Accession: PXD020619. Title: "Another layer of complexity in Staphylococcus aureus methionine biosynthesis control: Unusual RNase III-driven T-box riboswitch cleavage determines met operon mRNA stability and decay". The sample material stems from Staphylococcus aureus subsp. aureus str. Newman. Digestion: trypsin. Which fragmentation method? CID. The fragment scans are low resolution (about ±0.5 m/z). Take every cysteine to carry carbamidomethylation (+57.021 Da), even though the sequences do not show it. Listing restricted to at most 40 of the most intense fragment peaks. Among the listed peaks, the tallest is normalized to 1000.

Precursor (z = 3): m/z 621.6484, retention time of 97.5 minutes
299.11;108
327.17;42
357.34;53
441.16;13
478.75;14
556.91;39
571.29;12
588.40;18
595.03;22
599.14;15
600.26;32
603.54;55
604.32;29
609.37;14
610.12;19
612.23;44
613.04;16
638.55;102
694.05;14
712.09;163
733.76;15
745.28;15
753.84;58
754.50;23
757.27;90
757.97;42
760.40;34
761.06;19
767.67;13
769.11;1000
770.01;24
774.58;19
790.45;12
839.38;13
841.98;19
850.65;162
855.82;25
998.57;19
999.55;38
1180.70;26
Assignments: 357.34 y3 | 600.26 y5 | 556.91 y11^2 | 638.55 y12^2 | 712.09 y13^2 | 769.11 y14^2 | 850.65 y15^2 | 327.17 b2 | 753.84 b13^2 | 299.11 a2
Candidate: YYNFYGVGALDKDPIK, 99%
Mods: none | Formula: C89H127N19O25 | Calculated monoisotopic mass: 1861.9251 Da | Intensity explained: 71% | Protein: Mannosyl-glycoprotein endo-beta-N-acetylglucosamidase (NWMN_1667, A0A0H3KH72) | Residues: 174-189 | Organism: Staphylococcus aureus | Neutral mass: 1861.923 Da | Stretches of unproven order: G6-D11, K12-D13, P14-K16